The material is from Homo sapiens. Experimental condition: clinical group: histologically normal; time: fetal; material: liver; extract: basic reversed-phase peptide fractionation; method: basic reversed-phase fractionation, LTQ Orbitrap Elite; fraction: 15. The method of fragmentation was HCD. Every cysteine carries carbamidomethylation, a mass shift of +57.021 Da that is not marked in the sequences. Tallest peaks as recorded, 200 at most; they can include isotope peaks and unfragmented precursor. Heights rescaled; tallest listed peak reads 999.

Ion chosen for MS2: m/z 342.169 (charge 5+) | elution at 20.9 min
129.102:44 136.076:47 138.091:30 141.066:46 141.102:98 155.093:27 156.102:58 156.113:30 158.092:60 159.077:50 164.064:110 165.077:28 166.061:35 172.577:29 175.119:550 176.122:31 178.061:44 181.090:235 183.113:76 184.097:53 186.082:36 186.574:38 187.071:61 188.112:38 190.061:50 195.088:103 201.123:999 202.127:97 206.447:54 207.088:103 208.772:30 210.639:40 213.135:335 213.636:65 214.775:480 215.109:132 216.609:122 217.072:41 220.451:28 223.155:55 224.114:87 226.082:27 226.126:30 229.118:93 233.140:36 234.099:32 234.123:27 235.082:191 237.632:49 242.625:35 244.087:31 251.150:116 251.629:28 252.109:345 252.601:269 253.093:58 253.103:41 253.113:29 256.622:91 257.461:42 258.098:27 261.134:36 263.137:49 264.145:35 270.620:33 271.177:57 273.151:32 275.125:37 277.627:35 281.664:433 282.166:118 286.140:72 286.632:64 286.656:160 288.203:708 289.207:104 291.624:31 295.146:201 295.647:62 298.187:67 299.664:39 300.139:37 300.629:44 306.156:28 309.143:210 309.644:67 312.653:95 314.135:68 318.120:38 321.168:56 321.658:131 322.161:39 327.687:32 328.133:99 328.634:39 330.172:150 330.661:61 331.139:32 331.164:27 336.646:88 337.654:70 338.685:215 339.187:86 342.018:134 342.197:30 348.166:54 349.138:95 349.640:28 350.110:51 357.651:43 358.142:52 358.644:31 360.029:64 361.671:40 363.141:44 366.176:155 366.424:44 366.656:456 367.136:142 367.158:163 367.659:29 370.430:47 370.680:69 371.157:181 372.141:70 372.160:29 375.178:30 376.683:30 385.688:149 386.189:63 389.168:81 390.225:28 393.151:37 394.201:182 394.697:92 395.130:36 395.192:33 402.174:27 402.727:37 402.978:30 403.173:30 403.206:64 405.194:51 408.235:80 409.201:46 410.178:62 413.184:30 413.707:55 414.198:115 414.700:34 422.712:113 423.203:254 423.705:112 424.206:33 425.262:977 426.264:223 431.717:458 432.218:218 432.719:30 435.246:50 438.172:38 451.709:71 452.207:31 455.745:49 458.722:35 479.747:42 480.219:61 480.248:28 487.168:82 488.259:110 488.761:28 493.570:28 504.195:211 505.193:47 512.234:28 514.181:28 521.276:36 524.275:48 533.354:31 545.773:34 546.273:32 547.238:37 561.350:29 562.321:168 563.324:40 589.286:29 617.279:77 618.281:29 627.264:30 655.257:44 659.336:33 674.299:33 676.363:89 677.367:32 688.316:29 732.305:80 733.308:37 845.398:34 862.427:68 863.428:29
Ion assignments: y1 = 175.119 | y2 = 288.203 | y3 = 425.262 | y3^2+ = 213.135 | y4 = 562.321 | y4^2+ = 281.664 | y4^3+ = 188.112 | y5 = 676.363 | y5^2+ = 338.685 | y5^3+ = 226.126 | y6^2+ = 403.206 | y7 = 862.427 | y7^2+ = 431.717 | y8^2+ = 488.259 | y9^2+ = 545.773 | y12^3+ = 493.570 | b2 = 229.118 | b3 = 366.176 | b4 = 480.219 | b5 = 617.279 | b5^2+ = 309.143 | b6 = 732.305 | b6^2+ = 366.656 | b7^2+ = 423.203 | b8^2+ = 451.709 | y1-17 = 158.092 | y2-17 = 271.177 | y3-17 = 408.235 | y4-17^2+ = 273.151 | y5-17 = 659.336 | y5-17^2+ = 330.172 | y6-18^2+ = 394.201 | y6-17^2+ = 394.697 | y7-18^2+ = 422.712 | y8-17^2+ = 479.747 | b3-18 = 348.166 | b5-18^2+ = 300.139 | b5-17^2+ = 300.629 | b6-18^2+ = 357.651 | b6-17^2+ = 358.142 | a2 = 201.123 | a5 = 589.286 | int. GE-28 = 159.077 | int. GE = 187.071 | int. LH-28 = 223.155 | int. HN-28 = 224.114 | int. LH = 251.150 | int. HN = 252.109 | int. HD = 253.093 | int. HH = 275.125 | int. DLG = 286.140 | int. NHD = 367.136 | int. HNH = 389.168 | int. LGEN = 414.198 | int. GENH = 438.172 | int. HNHD = 504.195 | y1 iso1 = 176.122 | a2 iso1 = 202.127 | y3^2+ iso1 = 213.636 | y4^2+ iso1 = 282.166 | y2 iso1 = 289.207 | b5^2+ iso1 = 309.644 | y5^2+ iso1 = 339.187 | b6-17^2+ iso1 = 358.644 | b6^2+ iso1 = 367.158 | b6^2+ iso2 = 367.659 | b7^2+ iso1 = 423.705 | b7^2+ iso2 = 424.206 | y3 iso1 = 426.264 | y7^2+ iso1 = 432.218 | y7^2+ iso2 = 432.719 | b8^2+ iso1 = 452.207 | y8-17^2+ iso1 = 480.248 | y8^2+ iso1 = 488.761 | int. HNHD iso1 = 505.193 | y9^2+ iso1 = 546.273 | y4 iso1 = 563.324 | b5 iso1 = 618.281 | y5 iso1 = 677.367 | b6 iso1 = 733.308 | y7 iso1 = 863.428
Match: DLHNHDLGENHHLR 99%
Mods: none; Calculated mass: 1705.8033 Da; Matched intensity: 60%; Backbone bonds with an ion: 12 of 13; Source protein: Polypyrimidine tract-binding protein 1 (PTBP1, P26599); Observed mass: 1705.809 Da; Residues whose order the peaks leave open: D1-L2